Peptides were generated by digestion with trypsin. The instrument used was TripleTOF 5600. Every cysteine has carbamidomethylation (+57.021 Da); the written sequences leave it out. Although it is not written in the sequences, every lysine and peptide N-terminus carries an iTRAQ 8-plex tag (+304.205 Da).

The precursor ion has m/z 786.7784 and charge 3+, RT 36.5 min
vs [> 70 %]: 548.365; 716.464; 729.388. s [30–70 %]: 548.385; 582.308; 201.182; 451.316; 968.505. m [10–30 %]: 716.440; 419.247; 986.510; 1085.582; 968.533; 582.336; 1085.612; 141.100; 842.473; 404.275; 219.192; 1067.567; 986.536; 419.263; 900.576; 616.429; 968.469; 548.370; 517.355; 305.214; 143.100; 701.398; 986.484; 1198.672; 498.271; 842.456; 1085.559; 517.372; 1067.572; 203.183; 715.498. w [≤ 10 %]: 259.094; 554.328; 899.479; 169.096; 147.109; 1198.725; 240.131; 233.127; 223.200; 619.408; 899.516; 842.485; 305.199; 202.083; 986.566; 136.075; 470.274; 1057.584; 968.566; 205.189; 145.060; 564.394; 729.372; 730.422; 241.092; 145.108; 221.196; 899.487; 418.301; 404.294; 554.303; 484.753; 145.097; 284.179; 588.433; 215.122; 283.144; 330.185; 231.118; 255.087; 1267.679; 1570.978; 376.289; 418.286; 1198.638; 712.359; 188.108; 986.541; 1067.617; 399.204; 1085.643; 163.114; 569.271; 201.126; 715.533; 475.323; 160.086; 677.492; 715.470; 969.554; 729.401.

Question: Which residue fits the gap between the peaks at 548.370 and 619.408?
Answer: Peak-to-peak difference 71.038; matches alanine (A), residue mass 71.037.

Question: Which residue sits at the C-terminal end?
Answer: Residue: lysine (K).

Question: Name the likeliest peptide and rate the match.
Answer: NYFIGSVLSGGGSVPAPK, probability 0.99

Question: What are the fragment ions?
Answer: imm Y (136.075) | int SGG (202.083) | intact tag (305.214) | b1 (419.263) | y1 (451.316) | y2 (548.370) | a2 (554.328) | b2 (582.308) | y3 (619.408) | a3 (701.398) | b3-NH3 (712.359) | y4 (716.464) | b3 (729.388) | y13^2 (730.422) | b4 (842.473) | b5 (899.487) | b6-H2O (968.505) | b6 (986.536) | b7-H2O (1067.572) | b7 (1085.582) | b8 (1198.672) | b9-H2O (1267.679)